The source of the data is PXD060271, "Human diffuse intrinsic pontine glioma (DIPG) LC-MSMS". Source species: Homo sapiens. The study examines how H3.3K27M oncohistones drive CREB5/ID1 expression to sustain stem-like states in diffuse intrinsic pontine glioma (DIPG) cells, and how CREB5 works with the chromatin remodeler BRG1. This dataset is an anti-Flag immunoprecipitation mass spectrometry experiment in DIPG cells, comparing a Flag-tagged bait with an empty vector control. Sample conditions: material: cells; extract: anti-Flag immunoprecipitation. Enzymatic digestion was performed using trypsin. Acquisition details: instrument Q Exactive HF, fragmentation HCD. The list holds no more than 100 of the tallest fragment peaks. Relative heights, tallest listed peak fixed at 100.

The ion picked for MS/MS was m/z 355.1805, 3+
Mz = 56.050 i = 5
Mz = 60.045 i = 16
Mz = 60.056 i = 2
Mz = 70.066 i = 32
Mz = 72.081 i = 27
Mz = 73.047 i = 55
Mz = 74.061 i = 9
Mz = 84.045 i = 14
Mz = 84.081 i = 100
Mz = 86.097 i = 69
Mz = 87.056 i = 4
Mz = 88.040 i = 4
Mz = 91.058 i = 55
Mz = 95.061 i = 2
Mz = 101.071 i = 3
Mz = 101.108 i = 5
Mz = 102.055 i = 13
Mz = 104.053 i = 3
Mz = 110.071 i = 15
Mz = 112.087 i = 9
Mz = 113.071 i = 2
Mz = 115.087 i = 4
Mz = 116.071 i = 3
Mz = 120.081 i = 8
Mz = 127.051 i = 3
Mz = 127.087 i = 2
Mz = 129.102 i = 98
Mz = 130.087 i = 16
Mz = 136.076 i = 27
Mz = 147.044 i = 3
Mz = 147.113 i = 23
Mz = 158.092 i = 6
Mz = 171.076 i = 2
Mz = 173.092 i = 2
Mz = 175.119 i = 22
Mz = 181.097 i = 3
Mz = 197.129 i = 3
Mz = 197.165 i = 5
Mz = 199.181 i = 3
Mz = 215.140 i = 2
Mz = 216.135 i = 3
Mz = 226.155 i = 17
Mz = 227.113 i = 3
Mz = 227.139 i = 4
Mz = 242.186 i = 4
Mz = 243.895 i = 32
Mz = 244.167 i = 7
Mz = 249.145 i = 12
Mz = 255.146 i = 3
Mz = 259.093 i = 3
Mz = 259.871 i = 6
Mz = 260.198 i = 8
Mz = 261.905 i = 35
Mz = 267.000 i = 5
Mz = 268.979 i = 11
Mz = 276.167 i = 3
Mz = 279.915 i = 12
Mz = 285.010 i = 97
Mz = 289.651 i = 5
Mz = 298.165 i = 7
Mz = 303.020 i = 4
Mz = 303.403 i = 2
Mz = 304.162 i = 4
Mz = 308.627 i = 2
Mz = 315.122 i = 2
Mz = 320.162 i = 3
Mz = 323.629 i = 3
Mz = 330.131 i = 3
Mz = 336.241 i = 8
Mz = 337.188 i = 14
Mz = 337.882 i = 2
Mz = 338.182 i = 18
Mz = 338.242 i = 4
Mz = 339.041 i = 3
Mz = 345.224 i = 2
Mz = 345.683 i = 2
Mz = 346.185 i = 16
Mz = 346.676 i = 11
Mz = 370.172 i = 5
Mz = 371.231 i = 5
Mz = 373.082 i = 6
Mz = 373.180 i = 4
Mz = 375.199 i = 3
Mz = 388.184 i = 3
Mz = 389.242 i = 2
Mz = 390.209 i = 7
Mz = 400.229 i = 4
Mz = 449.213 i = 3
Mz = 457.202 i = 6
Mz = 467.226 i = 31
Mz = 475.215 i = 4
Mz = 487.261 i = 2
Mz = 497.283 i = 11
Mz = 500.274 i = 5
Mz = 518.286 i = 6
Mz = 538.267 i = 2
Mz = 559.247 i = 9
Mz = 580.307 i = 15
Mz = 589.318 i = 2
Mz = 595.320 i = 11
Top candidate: KGDSSAEELK
Estimated probability: 0.90
Intensity explained: 35%
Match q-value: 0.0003
Order not shown by the fragments: K1-S4
Matched peaks:
147.113  y_1
74.061  y_1 2+
260.198  y_2
389.242  y_3
518.286  y_4
589.318  y_5
388.184  b_4
475.215  b_5
129.102  y_1-H2O
130.087  y_1-NH3
242.186  y_2-H2O
371.231  y_3-H2O
500.274  y_4-H2O
370.172  b_4-H2O
457.202  b_5-H2O
101.108  a_1
60.045  imm. S
84.045  imm. E-H2O
84.081  imm. K-NH3
86.097  imm. L/I
88.040  imm. D
102.055  imm. E